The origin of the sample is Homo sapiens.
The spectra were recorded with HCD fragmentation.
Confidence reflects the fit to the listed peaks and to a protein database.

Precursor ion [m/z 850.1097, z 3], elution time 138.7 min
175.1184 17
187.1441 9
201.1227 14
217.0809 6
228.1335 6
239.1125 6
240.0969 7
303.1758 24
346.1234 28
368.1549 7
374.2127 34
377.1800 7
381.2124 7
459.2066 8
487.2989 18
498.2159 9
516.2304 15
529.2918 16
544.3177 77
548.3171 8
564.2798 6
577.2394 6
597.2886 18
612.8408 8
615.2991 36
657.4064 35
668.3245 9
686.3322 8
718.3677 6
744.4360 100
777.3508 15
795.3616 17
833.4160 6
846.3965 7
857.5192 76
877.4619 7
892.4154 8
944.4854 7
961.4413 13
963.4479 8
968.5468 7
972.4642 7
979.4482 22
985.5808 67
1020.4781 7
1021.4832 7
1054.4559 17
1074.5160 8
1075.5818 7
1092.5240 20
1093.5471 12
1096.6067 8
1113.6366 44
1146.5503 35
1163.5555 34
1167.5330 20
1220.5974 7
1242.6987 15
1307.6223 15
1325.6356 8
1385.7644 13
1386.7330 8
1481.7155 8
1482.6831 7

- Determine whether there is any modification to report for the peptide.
  No, nothing to report.

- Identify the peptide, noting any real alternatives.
  SLPHEGSSPSLAGSQQQLSLGLAGAR
ID confidence: 99%

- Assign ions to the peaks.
  175.1184 -> y1+ +R; 303.1758 -> y3+ +GA; 374.2127 -> y4+ +A; 487.2989 -> y5+ +L; 544.3177 -> y6+ +G; 657.4064 -> y7+ +L; 744.4360 -> y8+ +S; 857.5192 -> y9+ +L; 985.5808 -> y10+ +Q; 1113.6366 -> y11+ +Q; 1385.7644 -> y14+ +GSQ; 201.1227 -> b2+ +SL; 564.2798 -> b5+ +PHE; 795.3616 -> b8+ +GSS; 892.4154 -> b9+ +P; 979.4482 -> b10+ +S; 1092.5240 -> b11+ +L; 1163.5555 -> b12+ +A; 1220.5974 -> b13+ +G; 1307.6223 -> b14+ +S; 846.3965 -> b17++ +QQQ; 968.5468 -> y10-NH3+; 1096.6067 -> y11-NH3+; 548.3171 -> y11-H2O++; 612.8408 -> y12-NH3++; 777.3508 -> b8-H2O+; 961.4413 -> b10-H2O+; 1074.5160 -> b11-H2O+

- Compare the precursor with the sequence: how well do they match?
  Compared with the calculated m/z (850.1087), the error amounts to +1.2 ppm.

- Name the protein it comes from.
  Histone-lysine N-methyltransferase 2D (KMT2D, O14686), residues 3296 to 3321.